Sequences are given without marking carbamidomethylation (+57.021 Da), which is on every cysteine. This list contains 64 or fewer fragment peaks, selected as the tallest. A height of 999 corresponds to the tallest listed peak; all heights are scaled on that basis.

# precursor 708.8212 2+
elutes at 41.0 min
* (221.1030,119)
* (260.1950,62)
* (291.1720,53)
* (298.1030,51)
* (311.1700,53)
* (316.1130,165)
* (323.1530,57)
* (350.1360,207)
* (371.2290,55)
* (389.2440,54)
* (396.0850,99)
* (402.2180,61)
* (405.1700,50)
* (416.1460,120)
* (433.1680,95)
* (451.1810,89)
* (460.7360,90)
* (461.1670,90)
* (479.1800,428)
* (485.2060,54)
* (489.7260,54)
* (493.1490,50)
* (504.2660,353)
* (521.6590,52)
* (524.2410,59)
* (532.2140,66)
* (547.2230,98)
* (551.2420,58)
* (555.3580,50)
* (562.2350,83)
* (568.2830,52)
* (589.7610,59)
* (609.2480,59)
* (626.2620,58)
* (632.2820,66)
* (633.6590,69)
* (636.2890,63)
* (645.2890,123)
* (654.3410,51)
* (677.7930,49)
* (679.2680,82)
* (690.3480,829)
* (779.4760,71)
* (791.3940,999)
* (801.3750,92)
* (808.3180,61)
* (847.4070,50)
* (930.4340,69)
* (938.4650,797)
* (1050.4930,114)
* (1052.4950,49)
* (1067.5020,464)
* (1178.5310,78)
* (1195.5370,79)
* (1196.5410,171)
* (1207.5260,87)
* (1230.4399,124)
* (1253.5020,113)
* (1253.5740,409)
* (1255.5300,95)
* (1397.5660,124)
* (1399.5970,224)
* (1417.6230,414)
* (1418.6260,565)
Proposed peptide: YGEEFTWDELK
How sure: confident, 99%
Molecular formula: C66H89N13O22
Precursor mass error: +2.4 ppm
Matched intensity: 56%
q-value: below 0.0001
Protein: Helix-turn-helix domain-containing protein (SAMN05444388_108178, A0A1M5RKF6)
Organism: Flavobacterium johnsoniae
Neutral mass: 1415.628 Da
Identified fragments: 260.1950 = y2+, 389.2440 = y3+, 504.2660 = y4+, 690.3480 = y5+, 791.3940 = y6+, 938.4650 = y7+, 1067.5020 = y8+, 1196.5410 = y9+, 1253.5740 = y10+, 350.1360 = b3+, 479.1800 = b4+, 371.2290 = y3-H2O+, 460.7360 = y7-H2O++, 1050.4930 = y8-NH3+, 1178.5310 = y9-H2O+, 461.1670 = b4-H2O+, 451.1810 = a4+, 298.1030 = int GEE-H2O, 316.1130 = int GEE

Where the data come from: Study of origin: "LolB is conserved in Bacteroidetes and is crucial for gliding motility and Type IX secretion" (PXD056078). Species of origin: Flavobacterium johnsoniae. Proteolysis: trypsin. The instrument was timsTOF Pro.